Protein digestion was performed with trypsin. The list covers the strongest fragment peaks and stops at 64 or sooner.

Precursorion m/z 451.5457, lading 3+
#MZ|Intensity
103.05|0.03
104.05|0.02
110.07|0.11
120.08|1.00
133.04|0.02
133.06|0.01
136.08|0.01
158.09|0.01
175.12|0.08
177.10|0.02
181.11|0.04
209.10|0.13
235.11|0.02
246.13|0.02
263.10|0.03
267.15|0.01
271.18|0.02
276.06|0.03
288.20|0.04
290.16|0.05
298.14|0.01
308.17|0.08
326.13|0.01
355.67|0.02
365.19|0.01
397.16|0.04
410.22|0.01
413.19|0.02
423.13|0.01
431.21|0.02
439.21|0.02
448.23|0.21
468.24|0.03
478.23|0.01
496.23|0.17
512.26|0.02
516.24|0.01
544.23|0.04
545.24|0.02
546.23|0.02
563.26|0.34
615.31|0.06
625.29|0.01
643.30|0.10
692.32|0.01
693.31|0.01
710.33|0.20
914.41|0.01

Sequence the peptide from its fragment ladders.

The neutral mass calculated from the precursor m/z 451.5457 and charge 3+ is 1351.615 Da.

y series | from C-terminus | start H2O + H+ (19.018):
y1 175.12: +156.10 = R
y2 288.20: +113.08 = L/I
y3 448.23: +160.03 = C(+57.02)
y4 563.26: +115.03 = D
y5 710.33: +147.07 = F
y7 914.41: +204.08 = tentatively F + G, order unknown
Beyond the last y ion, up to the whole peptide (MH+): 438.21 = a gap, not read here

b series, N-terminal end first, starting from the mass of a proton (1.007):
b2 209.10: +208.09 = tentatively A + H, order unknown
b3 308.17: +99.07 = V
b4 439.21: +131.04 = M
b5 496.23: +57.02 = G
b6 643.30: +147.07 = F

So far the sequence reads {208.09}VMGFFDC(cam)LR, with masses in place of the unread parts. Leu and Ile weigh the same, so both are written L.

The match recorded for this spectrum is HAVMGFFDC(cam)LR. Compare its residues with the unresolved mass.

208.09 Da is HA, whose residues add up to 208.096.
Calculated mass 1351.617 Da; observed 1351.615 Da.

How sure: 99%
Assigned peaks:
immonium M	104.05
immonium H	110.07
immonium F	120.08
immonium C(cam)	133.04
y1-NH3	158.09
y1	175.12
a2	181.11
b2	209.10
int FD-CO	235.11
int FD	263.10
y2-NH3	271.18
int DC(cam)	276.06
y2	288.20
b3-H2O	290.16
b3	308.17
y5++	355.67
int FDC(cam)	423.13
y3-NH3	431.21
b4	439.21
y3	448.23
a5	468.24
b5-H2O	478.23
b5	496.23
y4-NH3	546.23
y4	563.26
a6	615.31
b6-H2O	625.29
b6	643.30
y5-H2O	692.32
y5-NH3	693.31
y5	710.33
y7	914.41